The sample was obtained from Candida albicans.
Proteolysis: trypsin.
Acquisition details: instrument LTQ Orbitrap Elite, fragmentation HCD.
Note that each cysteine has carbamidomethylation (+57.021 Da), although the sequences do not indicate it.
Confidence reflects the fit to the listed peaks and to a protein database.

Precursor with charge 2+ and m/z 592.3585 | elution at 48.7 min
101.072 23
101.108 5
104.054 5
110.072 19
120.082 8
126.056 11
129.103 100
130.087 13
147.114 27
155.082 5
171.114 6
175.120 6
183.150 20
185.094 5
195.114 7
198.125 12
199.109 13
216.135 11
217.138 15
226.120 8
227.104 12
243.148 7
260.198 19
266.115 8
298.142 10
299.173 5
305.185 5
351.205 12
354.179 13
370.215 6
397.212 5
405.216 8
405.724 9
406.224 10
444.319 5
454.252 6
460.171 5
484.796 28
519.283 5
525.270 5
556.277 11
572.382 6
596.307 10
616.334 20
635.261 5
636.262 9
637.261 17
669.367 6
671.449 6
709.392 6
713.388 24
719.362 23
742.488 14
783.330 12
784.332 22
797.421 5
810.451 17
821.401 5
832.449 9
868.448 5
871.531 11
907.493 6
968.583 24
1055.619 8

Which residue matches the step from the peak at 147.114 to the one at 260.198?
Here the gap is 113.084, a match for leucine or isoleucine (L/I) with its residue mass of 113.084.

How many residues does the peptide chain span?
The peptide has 11 residues.

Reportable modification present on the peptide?
None to report.

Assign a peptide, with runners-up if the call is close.
KSPEAVQAILK - very strong, 99%

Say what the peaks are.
{"147.114": "y1", "260.198": "y2", "444.319": "y4", "572.382": "y5", "671.449": "y6", "742.488": "y7", "871.531": "y8", "968.583": "y9", "484.796": "y9^2", "1055.619": "y10", "216.135": "b2", "406.224": "b8^2", "129.103": "y1-H2O", "130.087": "y1-NH3", "198.125": "b2-H2O", "199.109": "b2-NH3", "907.493": "b9-NH3", "454.252": "b9-NH3^2", "101.108": "a1", "298.142": "internal-PEA", "299.173": "internal-AVQ", "397.212": "internal-PEAV", "525.270": "internal-PEAVQ", "596.307": "internal-PEAVQA", "101.072": "imm Q"}
Probably mixed in: APTASQLQAPPPPPSSTK, 3+, precursor 592.32. Ions: y5 519.283, b6 556.277, y6 616.334, y7 713.388, b8 797.421